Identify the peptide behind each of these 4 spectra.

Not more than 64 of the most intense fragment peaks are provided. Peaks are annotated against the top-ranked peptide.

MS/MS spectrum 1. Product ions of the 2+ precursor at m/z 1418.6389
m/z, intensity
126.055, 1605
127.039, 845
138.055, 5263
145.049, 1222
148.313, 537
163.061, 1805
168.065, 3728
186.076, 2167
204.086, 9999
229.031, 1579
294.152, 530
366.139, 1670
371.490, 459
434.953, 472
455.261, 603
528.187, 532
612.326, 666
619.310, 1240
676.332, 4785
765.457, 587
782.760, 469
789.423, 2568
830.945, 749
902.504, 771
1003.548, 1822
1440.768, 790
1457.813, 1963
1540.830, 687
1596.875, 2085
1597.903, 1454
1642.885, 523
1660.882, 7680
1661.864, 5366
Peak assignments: 619.310 [y(5)] | 676.332 [y(6)] | 789.423 [y(7)] | 902.504 [y(8)] | 1003.548 [y(9)] | 455.261 [b(4)] | 765.457 [b(7)-NH3] | 138.055 [HexNAc fragment] | 168.065 [HexNAc-2H2O] | 186.076 [HexNAc-H2O] | 204.086 [HexNAc] | 366.139 [HexHexNAc] | 528.187 [Hex2HexNAc] | 830.945 [Y1++] | 1457.813 [Y0] | 1660.882 [Y1]
Matches:
- LNN[Glycan:HexNAc2Hex6]ITIIGPLDM[Oxidation]K (0.90)
PTMs: an N-glycan of composition HexNAc2Hex6 on N3 and oxidation on M12; Organism: Homo sapiens; Order not shown by the fragments: L1-I4, P9-K13

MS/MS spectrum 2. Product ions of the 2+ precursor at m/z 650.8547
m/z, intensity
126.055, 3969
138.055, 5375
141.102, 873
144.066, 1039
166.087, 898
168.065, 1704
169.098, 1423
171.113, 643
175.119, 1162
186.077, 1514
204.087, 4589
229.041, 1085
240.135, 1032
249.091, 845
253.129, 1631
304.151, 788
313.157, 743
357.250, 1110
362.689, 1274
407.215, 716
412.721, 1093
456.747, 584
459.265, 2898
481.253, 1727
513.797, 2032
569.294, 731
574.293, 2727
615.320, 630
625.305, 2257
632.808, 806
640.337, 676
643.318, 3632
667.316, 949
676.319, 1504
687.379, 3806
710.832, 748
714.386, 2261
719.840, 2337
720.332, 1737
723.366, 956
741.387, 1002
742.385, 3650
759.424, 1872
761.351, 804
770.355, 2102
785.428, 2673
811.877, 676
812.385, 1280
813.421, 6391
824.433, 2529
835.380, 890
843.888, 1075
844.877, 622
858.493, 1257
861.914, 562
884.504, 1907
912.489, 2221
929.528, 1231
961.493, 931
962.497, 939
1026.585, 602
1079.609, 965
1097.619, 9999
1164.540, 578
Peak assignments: 357.250 [y(3)] | 759.424 [y(7)] | 858.493 [y(8)] | 929.528 [y(9)] | 1026.585 [y(10)] | 513.797 [y(10)++] | 169.098 [b(2)] | 240.135 [b(3)] | 569.294 [b(6)] | 640.337 [b(7)] | 741.387 [b(8)] | 723.366 [b(8)-H2O] | 141.102 [a(2)] | 138.055 [HexNAc fragment] | 144.066 [HexNAc fragment] | 168.065 [HexNAc-2H2O] | 186.077 [HexNAc-H2O] | 204.087 [HexNAc] | 1097.619 [Y0] | 171.113 [internal-AV]
Matches:
- APAVTEATPLK and O-linked sugar of composition HexNAc1 (+203.079 Da), position not fixed by the fragments (0.90)

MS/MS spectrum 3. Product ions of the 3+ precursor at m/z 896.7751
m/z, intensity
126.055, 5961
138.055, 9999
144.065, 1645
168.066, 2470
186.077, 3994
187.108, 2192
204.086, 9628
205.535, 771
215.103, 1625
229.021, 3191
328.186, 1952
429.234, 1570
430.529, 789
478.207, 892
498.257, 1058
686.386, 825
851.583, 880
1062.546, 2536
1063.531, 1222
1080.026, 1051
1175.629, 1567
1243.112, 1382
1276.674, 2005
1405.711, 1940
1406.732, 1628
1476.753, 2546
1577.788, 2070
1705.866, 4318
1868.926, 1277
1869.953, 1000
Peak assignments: 686.386 [y(6)] | 1062.546 [y(10)] | 1175.629 [y(11)] | 1276.674 [y(12)] | 1405.711 [y(13)] | 1476.753 [y(14)] | 1577.788 [y(15)] | 1705.866 [y(17)] | 1868.926 [y(18)] | 215.103 [b(2)] | 328.186 [b(3)] | 429.234 [b(4)] | 498.257 [b(5)-H2O] | 187.108 [a(2)] | 138.055 [HexNAc fragment] | 144.065 [HexNAc fragment] | 168.066 [HexNAc-2H2O] | 186.077 [HexNAc-H2O] | 204.086 [HexNAc] | 1243.112 [Y0++]
Matches:
- DVLTSTYGATAETLSTSTTTHVTK and O-linked sugar of composition HexNAc1 (+203.079 Da), position not fixed by the fragments (0.90)

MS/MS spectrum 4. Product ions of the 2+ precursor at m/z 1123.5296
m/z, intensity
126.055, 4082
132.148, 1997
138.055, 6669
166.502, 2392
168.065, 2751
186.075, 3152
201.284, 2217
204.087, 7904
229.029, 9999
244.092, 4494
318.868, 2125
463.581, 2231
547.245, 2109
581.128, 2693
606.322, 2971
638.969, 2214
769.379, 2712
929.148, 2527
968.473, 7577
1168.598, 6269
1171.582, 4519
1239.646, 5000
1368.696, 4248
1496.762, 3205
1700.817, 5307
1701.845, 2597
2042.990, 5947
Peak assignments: 606.322 [y(6)] | 769.379 [y(7)] | 968.473 [y(9)] | 1168.598 [y(11)] | 1239.646 [y(12)] | 1368.696 [y(13)] | 1496.762 [y(14)] | 1700.817 [y(16)] | 244.092 [b(3)] | 547.245 [b(6)] | 138.055 [HexNAc fragment] | 168.065 [HexNAc-2H2O] | 186.075 [HexNAc-H2O] | 204.087 [HexNAc] | 2042.990 [Y0]
Matches:
- GDAVGFQEASLAQYSATTAR with O-linked sugar of composition HexNAc1 (+203.079 Da) (unlocalised) (0.90)

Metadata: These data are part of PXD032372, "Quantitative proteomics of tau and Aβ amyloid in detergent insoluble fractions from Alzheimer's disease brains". This sample is of Homo sapiens origin. Protease used: trypsin. Precursors were fragmented using HCD; instrument: Orbitrap Eclipse.